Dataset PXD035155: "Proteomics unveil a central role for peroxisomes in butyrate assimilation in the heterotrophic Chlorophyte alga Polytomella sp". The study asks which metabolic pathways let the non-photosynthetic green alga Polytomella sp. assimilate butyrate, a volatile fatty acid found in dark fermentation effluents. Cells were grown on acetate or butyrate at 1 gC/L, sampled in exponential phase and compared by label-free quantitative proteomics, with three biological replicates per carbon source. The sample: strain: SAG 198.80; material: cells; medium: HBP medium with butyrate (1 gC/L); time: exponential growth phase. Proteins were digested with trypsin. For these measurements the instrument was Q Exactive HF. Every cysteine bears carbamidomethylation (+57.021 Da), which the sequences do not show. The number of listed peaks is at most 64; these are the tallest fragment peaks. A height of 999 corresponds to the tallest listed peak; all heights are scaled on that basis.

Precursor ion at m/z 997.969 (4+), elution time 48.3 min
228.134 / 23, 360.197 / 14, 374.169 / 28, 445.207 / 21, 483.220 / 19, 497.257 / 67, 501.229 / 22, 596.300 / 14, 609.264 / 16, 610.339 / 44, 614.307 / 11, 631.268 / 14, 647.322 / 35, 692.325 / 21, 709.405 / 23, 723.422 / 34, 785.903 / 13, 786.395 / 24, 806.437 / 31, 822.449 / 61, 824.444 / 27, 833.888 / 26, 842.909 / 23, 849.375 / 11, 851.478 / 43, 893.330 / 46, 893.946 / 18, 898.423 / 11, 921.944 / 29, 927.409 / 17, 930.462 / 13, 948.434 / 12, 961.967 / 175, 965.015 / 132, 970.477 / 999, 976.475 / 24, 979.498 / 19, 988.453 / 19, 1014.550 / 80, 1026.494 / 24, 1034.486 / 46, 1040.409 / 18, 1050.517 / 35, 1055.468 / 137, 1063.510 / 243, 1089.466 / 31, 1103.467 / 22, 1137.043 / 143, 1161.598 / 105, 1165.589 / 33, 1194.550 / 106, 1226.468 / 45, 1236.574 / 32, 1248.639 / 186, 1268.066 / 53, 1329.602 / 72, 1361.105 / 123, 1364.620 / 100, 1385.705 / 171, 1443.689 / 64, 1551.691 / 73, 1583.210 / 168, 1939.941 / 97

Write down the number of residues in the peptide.
It contains 37 residues.

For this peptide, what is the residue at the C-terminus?
R = arginine.

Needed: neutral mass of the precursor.
Multiplying (m/z − 1.00728) by 4 gives a neutral mass of 3987.847 Da.

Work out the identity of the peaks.
y3 +QGR 360.197
y4 +H 497.257
y5 +I 610.339
y6 +L 723.422
y7 +Q 851.478
y8 +Y 1014.550
y9 +F 1161.598
y10 +S 1248.639
y11 +H 1385.705
y13^2 +GQ 785.903
y14^2 +N 842.909
y16^2 +GT 921.944
y17 +P 1939.941
y17^2 970.477
y17^3 647.322
y19^2 +GE 1063.510
y20^2 +F 1137.043
y21^2 +D 1194.550
y22^2 +M(ox) 1268.066
y24^2 +GE 1361.105
y28^2 1583.210
b3 +GVA 228.134
b7 614.307
b9 +PL 824.444
y17-17^2 961.967
y18-17^2 1026.494
b7-18 596.300
b9-18 806.437
internal PFE 374.169
internal PFEA 445.207
internal PFEAGE 631.268

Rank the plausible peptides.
{"GVAIDGTPLPFEAGEM(ox)DFGEPGTNGQHSFYQLIHQGR": 0.99}